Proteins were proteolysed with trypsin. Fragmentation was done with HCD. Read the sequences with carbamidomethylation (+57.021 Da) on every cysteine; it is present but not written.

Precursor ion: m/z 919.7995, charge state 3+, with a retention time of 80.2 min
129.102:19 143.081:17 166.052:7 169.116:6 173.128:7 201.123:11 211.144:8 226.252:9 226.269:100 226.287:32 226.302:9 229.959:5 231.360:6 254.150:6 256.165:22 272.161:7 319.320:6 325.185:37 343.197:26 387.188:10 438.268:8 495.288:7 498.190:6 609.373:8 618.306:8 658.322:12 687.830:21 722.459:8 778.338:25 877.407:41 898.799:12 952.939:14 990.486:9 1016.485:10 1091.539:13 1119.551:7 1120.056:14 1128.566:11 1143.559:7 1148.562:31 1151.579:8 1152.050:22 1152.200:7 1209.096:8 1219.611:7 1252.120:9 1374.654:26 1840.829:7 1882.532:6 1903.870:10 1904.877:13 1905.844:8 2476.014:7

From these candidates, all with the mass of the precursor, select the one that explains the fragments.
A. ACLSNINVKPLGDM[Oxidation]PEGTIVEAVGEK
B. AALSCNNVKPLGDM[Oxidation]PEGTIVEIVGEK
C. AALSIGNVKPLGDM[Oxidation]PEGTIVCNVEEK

AALSIGNVKPLGDM[Oxidation]PEGTIVCNVEEK, listed as C. Matched ions (b and y): 0 for A, 3 for B and 13 for C.

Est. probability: 99%
Identified fragments:
618.31,y5
778.34,y6
877.41,y7
990.49,y8
1091.54,y9
1148.56,y10
1374.65,y12
687.83,y12²⁺
1903.87,y17
1016.49,y18²⁺
143.08,b2
256.17,b3
343.20,b4
129.10,y1-H2O
387.19,y3-H2O
325.19,b4-H2O
438.27,b5-H2O
495.29,b6-H2O
173.13,internal-LS-CO
201.12,internal-LS
211.14,internal-PL
254.15,internal-ALS-H2O
272.16,internal-ALS
1904.88,y17 M+1